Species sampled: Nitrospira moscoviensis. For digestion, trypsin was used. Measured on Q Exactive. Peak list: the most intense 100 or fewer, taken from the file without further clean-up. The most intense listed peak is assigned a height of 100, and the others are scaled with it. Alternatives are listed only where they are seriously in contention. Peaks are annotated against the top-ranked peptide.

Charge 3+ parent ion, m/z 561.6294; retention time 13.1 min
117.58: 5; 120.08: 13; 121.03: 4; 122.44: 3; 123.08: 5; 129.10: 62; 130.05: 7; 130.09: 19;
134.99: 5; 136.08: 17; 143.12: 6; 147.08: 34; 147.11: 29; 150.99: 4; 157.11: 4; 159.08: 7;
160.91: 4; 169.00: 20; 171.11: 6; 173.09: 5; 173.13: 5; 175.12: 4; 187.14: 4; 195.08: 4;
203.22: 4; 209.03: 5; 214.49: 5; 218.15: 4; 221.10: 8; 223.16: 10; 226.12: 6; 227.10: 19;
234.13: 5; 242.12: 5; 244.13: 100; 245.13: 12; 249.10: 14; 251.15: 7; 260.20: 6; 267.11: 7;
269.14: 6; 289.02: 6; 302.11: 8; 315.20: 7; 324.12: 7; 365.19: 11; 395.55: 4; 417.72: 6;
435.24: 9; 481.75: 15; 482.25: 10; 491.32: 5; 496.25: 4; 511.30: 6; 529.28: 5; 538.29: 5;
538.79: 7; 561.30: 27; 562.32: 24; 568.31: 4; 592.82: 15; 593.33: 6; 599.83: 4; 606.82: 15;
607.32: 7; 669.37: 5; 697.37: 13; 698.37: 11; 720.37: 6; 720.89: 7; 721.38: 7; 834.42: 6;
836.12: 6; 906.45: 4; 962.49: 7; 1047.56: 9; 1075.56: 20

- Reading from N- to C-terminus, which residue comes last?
  Glutamine (Q).

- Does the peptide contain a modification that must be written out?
  Negative.

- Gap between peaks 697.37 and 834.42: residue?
  Delta = 137.05; match: histidine (H) (residue mass 137.06).

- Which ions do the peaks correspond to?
  y1 +Q: 147.08
y2 +P: 244.13
b5: 511.30
b6 +G: 568.31
b7 +E: 697.37
b8 +H: 834.42
b8++: 417.72
b9 +Q: 962.49
b9++: 481.75
b10 +L: 1075.56
b10++: 538.29
b11++ +H: 606.82
b13++ +IN: 720.37
y1-NH3: 130.05
y2-H2O: 226.12
y2-NH3: 227.10
b10-H2O++: 529.28
a7: 669.37
int. HIN: 365.19
y2 iso1: 245.13
b9++ iso1: 482.25
b10++ iso1: 538.79
b11++ iso1: 607.32
b7 iso1: 698.37

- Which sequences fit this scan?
  RTPGVGEHQLHINPQ
Chance of being right: 99%
Not ruled out: none

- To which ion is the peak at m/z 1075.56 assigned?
  The peak at m/z 1075.56 is assigned to b10, which represents the first 10 residues (RTPGVGEHQL), charge 1+.